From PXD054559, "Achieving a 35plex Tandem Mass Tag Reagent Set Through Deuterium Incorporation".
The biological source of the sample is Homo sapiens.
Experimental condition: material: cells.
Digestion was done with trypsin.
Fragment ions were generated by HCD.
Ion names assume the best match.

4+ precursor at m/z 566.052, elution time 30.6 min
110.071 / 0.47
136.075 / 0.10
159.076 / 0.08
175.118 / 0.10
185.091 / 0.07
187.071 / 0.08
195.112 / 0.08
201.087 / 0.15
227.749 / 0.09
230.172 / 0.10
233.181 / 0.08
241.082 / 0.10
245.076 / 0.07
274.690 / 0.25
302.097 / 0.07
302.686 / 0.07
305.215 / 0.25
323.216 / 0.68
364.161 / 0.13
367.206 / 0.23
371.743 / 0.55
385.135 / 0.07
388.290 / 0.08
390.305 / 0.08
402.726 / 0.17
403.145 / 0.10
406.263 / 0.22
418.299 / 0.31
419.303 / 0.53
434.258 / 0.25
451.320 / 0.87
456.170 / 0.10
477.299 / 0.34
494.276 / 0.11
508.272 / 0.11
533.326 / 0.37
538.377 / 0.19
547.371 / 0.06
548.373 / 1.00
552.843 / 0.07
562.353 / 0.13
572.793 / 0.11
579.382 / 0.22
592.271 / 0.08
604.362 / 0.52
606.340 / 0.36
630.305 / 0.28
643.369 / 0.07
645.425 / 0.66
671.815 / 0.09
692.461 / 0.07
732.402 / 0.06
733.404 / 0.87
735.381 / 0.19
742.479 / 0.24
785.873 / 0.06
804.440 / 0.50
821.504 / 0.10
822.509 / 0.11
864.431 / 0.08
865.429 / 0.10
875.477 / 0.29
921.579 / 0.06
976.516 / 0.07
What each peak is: y1 +K(tmtpro) 451.320; y2 +Q 579.382; y3 +I 692.461; y4 +E 821.504; b1 +(tmtpro)-T 406.263; b2 +A 477.299; b3 +E 606.340; b4 +E 735.381; b5 +E 864.431; y2-NH3 562.353; internal PEH 364.161; internal PEHVE 592.271; imm H 110.071; cleaved tag 305.215; y4 13C 822.509
Best match: (tmtpro)-TAEEENPEHVEIQK(tmtpro) 99%
PTMs: a TMTpro tag on the N-terminus and a TMTpro tag on K14
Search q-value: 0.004
Order not shown by the fragments: N6-V10